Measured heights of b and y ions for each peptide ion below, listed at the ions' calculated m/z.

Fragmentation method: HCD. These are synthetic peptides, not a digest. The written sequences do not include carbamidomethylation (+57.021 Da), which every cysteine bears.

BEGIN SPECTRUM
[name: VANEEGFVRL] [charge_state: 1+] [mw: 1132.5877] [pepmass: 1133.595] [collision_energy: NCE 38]
171.113/28 = b2
285.156/59 = b3
288.203/19 = y2
387.271/15 = y3
414.198/28 = b4
534.340/8 = y4
543.241/10 = b5
591.361/100 = y5
600.262/22 = b6
720.404/66 = y6
747.331/17 = b7
849.446/8 = y7
963.489/9 = y8
1002.500/31 = b9
END SPECTRUM

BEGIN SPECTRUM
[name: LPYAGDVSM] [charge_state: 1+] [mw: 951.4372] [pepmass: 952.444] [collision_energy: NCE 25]
211.144/12 = b2
237.090/4 = y2
336.159/2 = y3
374.207/19 = b3
445.245/32 = b4
502.266/12 = b5
508.207/2 = y5
579.244/19 = y6
617.293/75 = b6
716.361/100 = b7
742.308/10 = y7
803.393/31 = b8
839.360/41 = y8
END SPECTRUM

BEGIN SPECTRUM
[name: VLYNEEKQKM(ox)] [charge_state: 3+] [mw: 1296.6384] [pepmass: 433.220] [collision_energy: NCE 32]
166.053/100 = y1
213.160/17 = b2
294.148/17 = y2
404.697/7 = y6^2
422.207/17 = y3
461.719/28 = y7^2
543.250/35 = y8^2
550.302/25 = y4
599.792/25 = y9^2
679.344/27 = y5
808.387/23 = y6
922.430/40 = y7
END SPECTRUM

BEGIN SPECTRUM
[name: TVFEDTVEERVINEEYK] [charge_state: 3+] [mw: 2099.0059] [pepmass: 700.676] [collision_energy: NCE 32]
147.113/11 = y1
201.123/31 = b2
310.176/24 = y2
348.192/2 = b3
439.219/4 = y3
568.261/2 = y4
590.304/4 = y9^2
654.825/3 = y10^2
682.304/6 = y5
704.359/3 = y11^2
754.883/19 = y12^2
795.388/3 = y6
812.397/28 = y13^2
876.918/24 = y14^2
894.457/1 = y7
950.452/100 = y15^2
999.986/1 = y16^2
1050.558/1 = y8
1179.600/3 = y9
1308.643/3 = y10
END SPECTRUM

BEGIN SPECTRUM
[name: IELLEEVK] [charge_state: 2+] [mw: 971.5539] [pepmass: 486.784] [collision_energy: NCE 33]
147.113/21 = y1
243.134/81 = b2
246.181/26 = y2
356.218/19 = b3
375.224/16 = y3
504.266/30 = y4
617.350/40 = y5
730.435/100 = y6
859.477/58 = y7
END SPECTRUM

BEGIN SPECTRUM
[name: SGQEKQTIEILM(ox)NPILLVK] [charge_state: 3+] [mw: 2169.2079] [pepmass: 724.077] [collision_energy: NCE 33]
145.061/5 = b2
147.113/53 = y1
246.181/22 = y2
273.119/9 = b3
359.265/23 = y3
380.185/8 = b7^2
402.162/13 = b4
436.727/11 = b8^2
472.349/21 = y4
501.249/34 = b9^2
528.828/4 = y9^2
530.257/11 = b5
557.791/12 = b10^2
658.315/16 = b6
682.486/75 = y6
759.363/45 = b7
793.398/6 = b14^2
796.529/58 = y7
872.447/32 = b8
943.565/61 = y8
1001.490/100 = b9
1056.649/31 = y9
1114.574/34 = b10
1169.733/9 = y10
1227.658/7 = b11
1298.775/8 = y11
END SPECTRUM

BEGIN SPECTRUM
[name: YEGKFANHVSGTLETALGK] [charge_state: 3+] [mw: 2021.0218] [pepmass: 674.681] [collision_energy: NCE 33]
147.113/19 = y1
204.134/47 = y2
293.113/41 = b2
317.218/26 = y3
350.135/6 = b3
388.255/20 = y4
474.222/49 = b8^2
489.303/20 = y5
523.756/10 = b9^2
567.272/7 = b10^2
606.833/6 = y12^2
618.346/14 = y6
625.298/7 = b5
646.307/9 = b12^2
663.854/5 = y13^2
696.335/3 = b6
699.373/3 = y14^2
702.849/3 = b13^2
731.430/7 = y7
767.370/11 = b14^2
772.907/17 = y15^2
810.378/16 = b7
817.894/6 = b15^2
853.413/2 = b16^2
865.465/30 = y17^2
889.499/19 = y9
929.987/7 = y18^2
947.437/26 = b8
976.531/100 = y10
1046.505/3 = b9
1075.599/16 = y11
1212.658/2 = y12
END SPECTRUM

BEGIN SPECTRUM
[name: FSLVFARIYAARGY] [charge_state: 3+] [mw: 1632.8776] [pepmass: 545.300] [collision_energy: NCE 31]
235.108/15 = b2
239.103/2 = y2
348.192/4 = b3
466.241/2 = y4
485.267/1 = y8^2
520.785/9 = y9^2
537.278/4 = y5
594.329/76 = b5
643.854/77 = y11^2
700.396/100 = y12^2
743.912/89 = y13^2
813.425/2 = y7
END SPECTRUM

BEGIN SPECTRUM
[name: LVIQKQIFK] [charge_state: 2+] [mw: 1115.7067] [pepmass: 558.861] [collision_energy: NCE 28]
147.113/45 = y1
213.160/64 = b2
294.181/28 = y2
452.784/100 = y7^2
454.302/6 = b4
502.319/37 = y8^2
535.324/10 = y4
663.419/40 = y5
710.456/8 = b6
791.477/45 = y6
823.540/16 = b7
904.561/96 = y7
970.608/8 = b8
END SPECTRUM

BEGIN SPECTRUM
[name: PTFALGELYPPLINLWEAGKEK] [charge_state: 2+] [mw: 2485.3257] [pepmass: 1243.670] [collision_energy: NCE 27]
346.176/5 = b3
417.213/18 = b4
530.297/8 = b5
532.309/3 = y5
661.352/5 = y6
716.361/21 = b7
747.919/5 = y13^2
829.445/26 = b8
847.431/5 = y7
992.509/18 = b9
1074.558/8 = y9
1397.779/8 = y12
1494.832/100 = y13
1657.895/26 = y14
1770.979/5 = y15
1957.043/8 = y17
END SPECTRUM